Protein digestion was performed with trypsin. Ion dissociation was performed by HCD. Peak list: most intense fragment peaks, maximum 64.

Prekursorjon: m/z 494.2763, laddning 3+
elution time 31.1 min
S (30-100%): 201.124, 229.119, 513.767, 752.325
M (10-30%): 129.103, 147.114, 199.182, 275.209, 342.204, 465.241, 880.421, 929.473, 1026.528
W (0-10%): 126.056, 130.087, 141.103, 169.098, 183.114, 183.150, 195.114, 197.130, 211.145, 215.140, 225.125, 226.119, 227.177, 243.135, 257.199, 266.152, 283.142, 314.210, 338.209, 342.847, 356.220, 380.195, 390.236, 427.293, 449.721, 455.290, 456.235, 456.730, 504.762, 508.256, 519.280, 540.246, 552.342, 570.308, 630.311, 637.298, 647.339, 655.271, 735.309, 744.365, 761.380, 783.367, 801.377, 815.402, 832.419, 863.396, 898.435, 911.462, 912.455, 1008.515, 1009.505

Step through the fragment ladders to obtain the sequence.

Charge 3+ and m/z 494.2763 put the neutral mass of the precursor at 1479.807 Da.

y ions read from the C-terminal end; the starting point is water plus a proton (19.018):
y1 147.114: +128.096 = K
y2 275.209: +128.095 = K
y3 390.236: +115.027 = D
y4 519.280: +129.044 = E
y5 647.339: +128.059 = Q
y6 761.380: +114.041 = N
y7 832.419: +71.039 = A
y8 929.473: +97.054 = P
y9 1026.528: +97.055 = P
Step from the last y ion to MH+: 454.29 = a stretch that the mass alone does not identify

b series, N-terminal residue first, counted from a proton (1.007):
b2 229.119: +228.112 = perhaps D + L/I, or E + V, or M + P (order unknown)
b3 342.204: +113.085 = L/I
b4 455.290: +113.086 = L/I
b5 552.342: +97.052 = P

So far the sequence reads [228.112]LLPPANQEDKK, with masses in place of the unread parts. Each L may be isoleucine.

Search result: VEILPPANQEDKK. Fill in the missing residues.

- VE: calculated 228.111, observed 228.112
Its calculated mass is 1479.793 Da, and the precursor gives 1479.807.

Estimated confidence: very strong, 99%
Fragment ions:
513.767  y9 2+
229.119  b2
201.124  a2
929.473  y8
1026.528  y9
275.209  y2
465.241  y8 2+
199.182  internal IL-CO
129.103  y1-H2O
342.204  b3
147.114  y1
243.135  internal EI
504.762  y9-H2O 2+
215.140  internal EI-CO
183.150  internal LP-CO
227.177  internal IL
655.271  internal PANQED
761.380  y6
832.419  y7
130.087  y1-NH3
211.145  internal LP
637.298  internal PPANQE
570.308  y10 2+
455.290  b4
257.199  y2-H2O
1009.505  y9-NH3
912.455  y8-NH3
390.236  y3
380.195  internal PPAN
519.280  y4
266.152  internal PPA
508.256  internal PPANQ
456.730  y8-NH3 2+
540.246  internal PANQE
552.342  b5
195.114  internal PP
169.098  internal PA
456.235  y8-H2O 2+
1008.515  y9-H2O
911.462  y8-H2O
225.125  internal EI-H2O
141.103  internal PA-CO
630.311  y5-NH3
647.339  y5
283.142  internal PAN
338.209  internal EIL-H2O
427.293  a4
356.220  internal EIL
314.210  a3